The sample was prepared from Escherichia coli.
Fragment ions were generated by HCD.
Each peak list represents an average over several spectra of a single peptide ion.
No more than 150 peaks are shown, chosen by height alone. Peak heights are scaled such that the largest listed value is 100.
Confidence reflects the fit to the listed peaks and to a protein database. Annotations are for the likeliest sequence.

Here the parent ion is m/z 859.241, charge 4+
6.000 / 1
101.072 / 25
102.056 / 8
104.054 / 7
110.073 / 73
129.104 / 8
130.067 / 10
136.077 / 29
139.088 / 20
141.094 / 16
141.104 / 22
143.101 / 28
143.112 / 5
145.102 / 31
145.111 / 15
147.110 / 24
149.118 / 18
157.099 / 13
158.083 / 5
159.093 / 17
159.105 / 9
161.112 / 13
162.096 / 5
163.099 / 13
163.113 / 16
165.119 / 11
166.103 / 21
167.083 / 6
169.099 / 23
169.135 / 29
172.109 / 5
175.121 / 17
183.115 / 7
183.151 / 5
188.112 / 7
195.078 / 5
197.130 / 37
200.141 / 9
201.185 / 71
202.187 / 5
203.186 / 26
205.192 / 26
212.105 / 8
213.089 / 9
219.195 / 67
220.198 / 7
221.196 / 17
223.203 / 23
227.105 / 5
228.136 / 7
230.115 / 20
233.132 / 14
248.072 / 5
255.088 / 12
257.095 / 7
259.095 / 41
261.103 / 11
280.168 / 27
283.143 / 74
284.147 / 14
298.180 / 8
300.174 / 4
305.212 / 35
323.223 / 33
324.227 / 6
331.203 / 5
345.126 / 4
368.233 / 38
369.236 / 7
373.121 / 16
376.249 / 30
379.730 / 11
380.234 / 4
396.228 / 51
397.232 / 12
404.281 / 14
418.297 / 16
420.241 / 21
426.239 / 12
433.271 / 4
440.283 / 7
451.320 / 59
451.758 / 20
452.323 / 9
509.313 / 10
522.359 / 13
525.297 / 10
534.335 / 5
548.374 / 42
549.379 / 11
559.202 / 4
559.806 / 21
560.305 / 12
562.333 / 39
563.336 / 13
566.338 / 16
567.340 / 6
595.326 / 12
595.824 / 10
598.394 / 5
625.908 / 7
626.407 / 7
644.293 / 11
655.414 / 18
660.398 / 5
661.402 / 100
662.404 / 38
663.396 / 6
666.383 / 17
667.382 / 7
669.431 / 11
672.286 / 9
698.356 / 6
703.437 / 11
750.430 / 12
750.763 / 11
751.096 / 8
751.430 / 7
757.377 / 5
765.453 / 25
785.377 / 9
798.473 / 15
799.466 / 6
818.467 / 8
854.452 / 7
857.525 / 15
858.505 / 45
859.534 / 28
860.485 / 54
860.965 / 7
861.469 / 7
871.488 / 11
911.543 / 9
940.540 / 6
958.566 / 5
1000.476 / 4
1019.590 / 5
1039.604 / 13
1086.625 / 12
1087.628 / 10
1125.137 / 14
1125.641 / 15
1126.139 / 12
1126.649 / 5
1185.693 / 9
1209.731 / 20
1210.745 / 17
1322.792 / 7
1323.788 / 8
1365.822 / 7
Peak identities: 451.32: y1 | 548.37: y2 | 625.91: y6^2+ | 1365.82: y7 | 1125.14: y14^2+ | 750.43: y14^3+ | 376.25: b1 | 562.33: b2 | 661.40: b3 | 857.53: b5 | 958.57: b6 | 1086.63: b7 | 1185.69: b8 | 534.34: a2 | 101.07: Q immonium | 159.09: W immonium | 305.21: intact tag | 452.32: y1 iso1 | 549.38: y2 iso1 | 563.34: b2 iso1 | 626.41: y6^2+ iso1 | 662.40: b3 iso1 | 750.76: y14^3+ iso1 | 751.10: y14^3+ iso2 | 751.43: y14^3+ iso3 | 1087.63: b7 iso1 | 1125.64: y14^2+ iso1 | 1126.14: y14^2+ iso2 | 1126.65: y14^2+ iso3
Likeliest peptide: (itraq8)-AWVPVTQVPN(deam)C(cam)WLLVDGVNK(itraq8)PK(itraq8)
Match confidence: fairly confident, 90%
Other candidates: none
Theoretical neutral mass: 3432.9360 Da
Bonds covered: 11 of 21
Protein: Xaa-Pro dipeptidase (pepQ, P21165)
Location: 58-79
Residues the ladder does not order: P4-V5, P9-V15, G17-K20